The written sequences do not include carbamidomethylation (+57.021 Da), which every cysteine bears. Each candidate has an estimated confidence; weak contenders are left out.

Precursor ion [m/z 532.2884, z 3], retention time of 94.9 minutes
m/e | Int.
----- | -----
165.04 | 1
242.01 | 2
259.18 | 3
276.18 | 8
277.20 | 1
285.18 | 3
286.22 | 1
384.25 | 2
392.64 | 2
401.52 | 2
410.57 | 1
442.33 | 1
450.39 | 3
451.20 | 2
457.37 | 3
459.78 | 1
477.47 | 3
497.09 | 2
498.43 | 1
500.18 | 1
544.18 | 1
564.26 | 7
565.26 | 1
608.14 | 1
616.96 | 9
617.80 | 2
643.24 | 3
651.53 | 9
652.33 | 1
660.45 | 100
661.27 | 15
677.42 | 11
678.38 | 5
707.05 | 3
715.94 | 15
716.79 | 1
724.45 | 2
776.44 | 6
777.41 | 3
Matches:
#1 FQSGDFHVINGVLR[Label:13C(6)]: 99%
Modifications: a heavy SILAC label on R14
Precursor mass error: +4.7 ppm
Matched intensity: 64%
Bond coverage: 7 of 13
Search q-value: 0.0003
Protein match: Exportin-2 (CSE1L, P55060)
Organism: Homo sapiens
Measured neutral mass: 1593.843 Da
Order not shown by the fragments: G4-F6, I9-N10, G11-R14
Matched peaks:
b2-NH3: 259.18
y4: 450.39
y8²⁺: 457.37
y11²⁺: 616.96
b12²⁺ or y12-H2O²⁺: 651.53
y12²⁺: 660.45
y6: 677.42
y6 13C: 678.38
y13²⁺: 724.45
y7: 776.44
y7 13C: 777.41

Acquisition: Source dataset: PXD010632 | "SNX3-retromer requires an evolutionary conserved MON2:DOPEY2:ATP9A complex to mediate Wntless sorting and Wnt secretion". Taxonomy: Homo sapiens. The digest was prepared with trypsin. How were the spectra acquired? On LTQ Orbitrap Velos, using CID. MS2 resolution: low (0.5 m/z tolerance).